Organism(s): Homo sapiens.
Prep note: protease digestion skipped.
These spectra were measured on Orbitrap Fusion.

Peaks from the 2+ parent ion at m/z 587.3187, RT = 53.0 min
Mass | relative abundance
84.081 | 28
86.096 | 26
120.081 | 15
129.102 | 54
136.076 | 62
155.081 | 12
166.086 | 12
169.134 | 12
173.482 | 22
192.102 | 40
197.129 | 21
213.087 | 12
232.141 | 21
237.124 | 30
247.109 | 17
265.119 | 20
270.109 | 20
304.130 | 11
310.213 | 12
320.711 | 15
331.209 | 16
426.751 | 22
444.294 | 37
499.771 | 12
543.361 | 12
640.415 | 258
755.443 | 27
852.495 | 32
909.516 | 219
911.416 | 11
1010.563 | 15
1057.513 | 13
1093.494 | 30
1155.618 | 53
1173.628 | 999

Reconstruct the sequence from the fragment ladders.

The precursor's neutral mass is 1172.623 Da, given m/z 587.3187 and charge 2+.

y series, read from the C-terminus, beginning at water plus a proton (19.018):
y2 232.141: +213.123 = possibly G + R, or N + V
y3 331.209: +99.068 = V
y4 444.294: +113.085 = L/I
y5 543.361: +99.067 = V
y6 640.415: +97.054 = P
y7 755.443: +115.028 = D
y8 852.495: +97.052 = P
y9 909.516: +57.021 = G
y10 1010.563: +101.047 = T
The gap from the last y ion to the whole peptide (MH+) is 163.07, which corresponds to Y

Together the steps give YTGPDPVLV[gap 213.123], with each open stretch written as its mass. Leu and Ile weigh the same, so both are written L.

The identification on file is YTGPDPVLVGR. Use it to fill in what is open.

213.123 Da is GR, whose residues add up to 213.123.
The whole peptide comes to 1172.619 Da, against 1172.623 measured.

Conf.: confident, 99%
What each peak is:
86.10	imm. L/I
136.08	imm. Y
232.14	y2
237.12	a2
247.11	b2-H2O
265.12	b2
270.11	internal GPD
304.13	b3-H2O
310.21	internal PVL
320.71	y6(2+)
331.21	y3
426.75	y8(2+)
444.29	y4
543.36	y5
640.42	y6
755.44	y7
852.50	y8
909.52	y9
1010.56	y10
1173.63	precursor